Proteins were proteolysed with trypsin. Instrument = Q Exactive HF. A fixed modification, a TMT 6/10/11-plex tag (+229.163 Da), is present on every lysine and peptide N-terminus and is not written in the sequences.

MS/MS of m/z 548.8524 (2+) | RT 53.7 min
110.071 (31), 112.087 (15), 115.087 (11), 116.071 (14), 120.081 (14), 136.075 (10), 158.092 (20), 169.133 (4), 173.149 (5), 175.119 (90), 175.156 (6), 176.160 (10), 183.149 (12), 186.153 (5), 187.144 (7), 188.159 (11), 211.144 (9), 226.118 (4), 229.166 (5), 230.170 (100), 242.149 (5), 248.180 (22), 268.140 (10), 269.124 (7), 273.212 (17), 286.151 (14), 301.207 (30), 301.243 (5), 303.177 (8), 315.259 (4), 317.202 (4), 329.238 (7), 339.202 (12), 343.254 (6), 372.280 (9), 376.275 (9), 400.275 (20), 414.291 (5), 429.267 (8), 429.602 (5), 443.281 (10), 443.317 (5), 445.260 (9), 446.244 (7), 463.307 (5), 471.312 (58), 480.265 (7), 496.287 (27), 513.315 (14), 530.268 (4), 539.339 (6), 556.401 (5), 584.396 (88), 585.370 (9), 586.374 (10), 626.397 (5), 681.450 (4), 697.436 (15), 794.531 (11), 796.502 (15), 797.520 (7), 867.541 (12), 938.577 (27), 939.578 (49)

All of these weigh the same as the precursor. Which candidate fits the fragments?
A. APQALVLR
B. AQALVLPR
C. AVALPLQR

Result: C, AVALPLQR. For the b and y ions, the match counts are 3 for A, 4 for B and 12 for C.

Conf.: 99%
Assigned peaks: 112.087 = R-NH3 immonium; 158.092 = y1-NH3; 175.119 = y1; 183.149 = int. LP-CO; 211.144 = int. LP; 230.170 = cleaved tag; 242.149 = int. LQ; 273.212 = a1; 286.151 = y2-NH3; 301.207 = b1; 303.177 = y2; 339.202 = int. PLQ; 372.280 = a2; 400.275 = b2; 443.317 = a3; 471.312 = b3; 496.287 = y4-NH3; 513.315 = y4; 556.401 = a4; 584.396 = b4; 626.397 = y5; 681.450 = b5; 697.436 = y6; 794.531 = b6; 796.502 = y7